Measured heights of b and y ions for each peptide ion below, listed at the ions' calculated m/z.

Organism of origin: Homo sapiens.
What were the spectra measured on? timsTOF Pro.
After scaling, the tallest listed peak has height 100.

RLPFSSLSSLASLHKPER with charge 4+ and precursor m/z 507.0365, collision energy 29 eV
469.264 (Intensität 100) y_8(2+)
401.214 (Intensität 88) y_3
612.838 (Intensität 59) y_11(2+)
529.309 (Intensität 56) y_4
433.746 (Intensität 48) y_7(2+)
367.245 (Intensität 45) b_3
569.322 (Intensität 41) y_10(2+)
270.192 (Intensität 39) b_2
525.806 (Intensität 38) y_9(2+)
669.380 (Intensität 30) y_12(2+)
333.688 (Intensität 29) y_5(2+)
514.314 (Intensität 28) b_4
712.896 (Intensität 28) y_13(2+)
688.378 (Intensität 24) b_6
601.346 (Intensität 24) b_5
666.368 (Intensität 23) y_5
1050.605 (Intensität 22) y_9
866.484 (Intensität 21) y_7
801.462 (Intensität 20) b_7
779.452 (Intensität 14) y_6
937.521 (Intensität 5) y_8

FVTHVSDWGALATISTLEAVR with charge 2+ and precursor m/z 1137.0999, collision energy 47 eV
345.224 (Intensität 100) y_3
584.319 (Intensität 99) b_5
485.251 (Intensität 83) b_4
775.431 (Intensität 79) y_7
671.351 (Intensität 78) b_6
1060.600 (Intensität 70) y_10
1689.881 (Intensität 65) y_16
786.378 (Intensität 55) b_7
587.351 (Intensität 52) y_5
1213.600 (Intensität 44) b_11
688.399 (Intensität 43) y_6
972.457 (Intensität 41) b_8
1173.684 (Intensität 40) y_11
1029.479 (Intensität 35) b_9
989.563 (Intensität 29) y_9
1100.516 (Intensität 17) b_10
1284.637 (Intensität 17) b_12
888.515 (Intensität 13) y_8

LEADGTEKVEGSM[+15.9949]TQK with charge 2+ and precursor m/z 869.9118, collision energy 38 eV
716.310 (Intensität 100) b_7
1023.514 (Intensität 77) y_9
796.351 (Intensität 61) y_7
275.171 (Intensität 48) y_2
895.419 (Intensität 46) y_8
844.405 (Intensität 44) b_8
243.134 (Intensität 41) b_2
486.219 (Intensität 40) b_5
667.308 (Intensität 40) y_6
314.171 (Intensität 38) b_3
523.254 (Intensität 35) y_4
587.267 (Intensität 35) b_6
1152.557 (Intensität 35) y_10
943.473 (Intensität 30) b_9
610.286 (Intensität 26) y_5
1072.516 (Intensität 18) b_10

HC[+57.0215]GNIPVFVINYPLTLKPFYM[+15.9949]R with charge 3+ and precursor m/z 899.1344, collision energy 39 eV
729.339 (Intensität 100) y_5
512.755 (Intensität 92) b_9(2+)
582.245 (Intensität 78) b_5
722.886 (Intensität 74) y_11(2+)
429.221 (Intensität 71) y_6(2+)
641.355 (Intensität 71) y_10(2+)
1171.142 (Intensität 68) y_19(2+)
707.850 (Intensität 68) b_12(2+)
812.919 (Intensität 65) b_14(2+)
469.161 (Intensität 60) b_4
779.908 (Intensität 57) y_12(2+)
1281.702 (Intensität 54) y_10
1024.503 (Intensität 49) b_9
298.097 (Intensität 46) b_2
389.687 (Intensität 46) b_7(2+)
463.221 (Intensität 45) b_8(2+)
569.297 (Intensität 45) b_10(2+)
1199.653 (Intensität 44) y_20(2+)
1251.630 (Intensität 42) b_11
885.984 (Intensität 38) y_14(2+)
925.435 (Intensität 38) b_8
857.434 (Intensität 37) y_6
778.366 (Intensität 36) b_7
626.319 (Intensität 35) b_11(2+)
1279.669 (Intensität 34) y_21(2+)
322.154 (Intensität 33) y_2
1057.579 (Intensität 33) y_17(2+)
1071.566 (Intensität 31) y_8
836.450 (Intensität 24) y_13(2+)
970.518 (Intensität 24) y_7
1137.587 (Intensität 21) b_10
679.298 (Intensität 20) b_6
1184.650 (Intensität 15) y_9
919.985 (Intensität 9) b_16(2+)
1414.694 (Intensität 7) b_12

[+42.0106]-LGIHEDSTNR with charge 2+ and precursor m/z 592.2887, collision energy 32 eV
592.269 (Intensität 100) y_5
721.311 (Intensität 86) y_6
971.454 (Intensität 82) y_8
1028.476 (Intensität 66) y_9
213.123 (Intensität 62) b_2
477.242 (Intensität 62) y_4
463.266 (Intensität 49) b_4
858.370 (Intensität 43) y_7
390.210 (Intensität 34) y_3
794.368 (Intensität 25) b_7
592.309 (Intensität 22) b_5

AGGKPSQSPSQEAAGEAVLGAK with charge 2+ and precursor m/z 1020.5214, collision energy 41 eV
388.255 (Intensität 100) y_4
713.358 (Intensität 75) b_8
498.267 (Intensität 65) b_6
275.171 (Intensität 59) y_3
626.326 (Intensität 51) b_7
314.182 (Intensität 47) b_4
558.361 (Intensität 47) y_6
1327.685 (Intensität 40) y_14
1025.501 (Intensität 37) b_11

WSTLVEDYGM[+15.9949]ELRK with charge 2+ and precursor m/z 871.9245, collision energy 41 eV
1156.530 (Intensität 100) y_9
488.250 (Intensität 97) b_4
749.397 (Intensität 65) y_6
375.166 (Intensität 63) b_3
545.341 (Intensität 61) y_4
416.298 (Intensität 54) y_3
1255.599 (Intensität 52) y_10
831.388 (Intensität 49) b_7
1027.488 (Intensität 46) y_8
994.452 (Intensität 41) b_8
912.461 (Intensität 38) y_7
692.376 (Intensität 29) y_5
587.319 (Intensität 10) b_5
1368.683 (Intensität 10) y_11

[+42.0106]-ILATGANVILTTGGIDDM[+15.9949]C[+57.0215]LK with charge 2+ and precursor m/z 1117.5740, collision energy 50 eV
782.441 (Intensität 100) b_8
569.329 (Intensität 74) b_6
683.372 (Intensität 72) b_7
895.525 (Intensität 72) b_9
340.223 (Intensität 66) b_3
498.292 (Intensität 62) b_5
1339.623 (Intensität 62) y_12
567.263 (Intensität 59) y_4
441.271 (Intensität 58) b_4
1109.656 (Intensität 56) b_11
1226.539 (Intensität 56) y_11
682.290 (Intensität 55) y_5
1024.444 (Intensität 55) y_9
269.186 (Intensität 52) b_2
1008.609 (Intensität 51) b_10
1125.491 (Intensität 48) y_10
420.228 (Intensität 42) y_3
967.422 (Intensität 25) y_8
797.317 (Intensität 11) y_6

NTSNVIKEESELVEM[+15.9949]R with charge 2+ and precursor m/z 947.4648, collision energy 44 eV
451.197 (Intensität 100) y_3
516.241 (Intensität 93) b_5
663.349 (Intensität 93) y_5
1008.467 (Intensität 87) y_8
550.265 (Intensität 74) y_4
322.154 (Intensität 67) y_2
629.325 (Intensität 54) b_6
216.098 (Intensität 53) b_2
417.173 (Intensität 51) b_4
886.463 (Intensität 49) b_8
1378.688 (Intensität 41) y_11
1137.509 (Intensität 26) y_9
757.420 (Intensität 24) b_7
1265.604 (Intensität 23) y_10

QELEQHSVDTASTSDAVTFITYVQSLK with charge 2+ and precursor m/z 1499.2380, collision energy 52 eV
951.551 (Intensität 100) y_8
838.467 (Intensität 61) y_7
475.287 (Intensität 59) y_4
574.356 (Intensität 56) y_5
737.419 (Intensität 56) y_6
765.353 (Intensität 53) b_6
951.453 (Intensität 45) b_8
1098.619 (Intensität 44) y_9
1066.480 (Intensität 37) b_9
852.385 (Intensität 35) b_7
347.229 (Intensität 31) y_3
1369.773 (Intensität 29) y_12
1513.677 (Intensität 28) b_14
1238.565 (Intensität 16) b_11

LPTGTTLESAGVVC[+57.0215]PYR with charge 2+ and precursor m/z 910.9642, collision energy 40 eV
435.235 (Intensität 100) y_3
595.266 (Intensität 77) y_4
850.424 (Intensität 77) y_7
1008.493 (Intensität 73) y_9
470.261 (Intensität 63) b_5
971.504 (Intensität 63) b_10
312.192 (Intensität 59) b_3
571.309 (Intensität 59) b_6
1127.594 (Intensität 57) b_12
684.393 (Intensität 44) b_7
211.144 (Intensität 42) b_2
694.334 (Intensität 37) y_5
921.461 (Intensität 37) y_8
1610.784 (Intensität 36) y_15
1509.737 (Intensität 33) y_14
1137.536 (Intensität 32) y_10
369.213 (Intensität 29) b_4
1386.693 (Intensität 27) b_14
900.467 (Intensität 25) b_9
1250.620 (Intensität 25) y_11
793.403 (Intensität 23) y_6
1028.526 (Intensität 23) b_11
813.435 (Intensität 21) b_8
1646.809 (Intensität 20) b_16
1351.667 (Intensität 10) y_12

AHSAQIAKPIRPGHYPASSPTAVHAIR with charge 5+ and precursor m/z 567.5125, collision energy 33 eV
495.231 (Intensität 100) b_5
519.788 (Intensität 67) y_10(2+)
666.405 (Intensität 57) y_6
1038.569 (Intensität 55) y_10
296.135 (Intensität 54) b_3
767.452 (Intensität 54) y_7
496.299 (Intensität 53) y_4
555.307 (Intensität 52) y_11(2+)
595.367 (Intensität 49) y_5
587.346 (Intensität 47) b_11(2+)
685.365 (Intensität 41) y_13(2+)
367.172 (Intensität 36) b_4
476.272 (Intensität 36) y_9(2+)
384.230 (Intensität 35) y_7(2+)
248.653 (Intensität 34) y_4(2+)
298.187 (Intensität 33) y_5(2+)
942.005 (Intensität 29) b_18(2+)
985.521 (Intensität 28) b_19(2+)
432.756 (Intensität 28) y_8(2+)
603.833 (Intensität 27) y_12(2+)
608.315 (Intensität 26) b_6
807.447 (Intensität 26) b_8
359.240 (Intensität 26) y_3
732.913 (Intensität 25) b_14(2+)
333.706 (Intensität 25) y_6(2+)
951.537 (Intensität 25) y_9
1109.606 (Intensität 24) y_11
1014.050 (Intensität 22) y_19(2+)
862.971 (Intensität 22) b_16(2+)
864.505 (Intensität 22) y_8
1206.659 (Intensität 22) y_12
679.352 (Intensität 21) b_7
288.203 (Intensität 14) y_2
209.103 (Intensität 5) b_2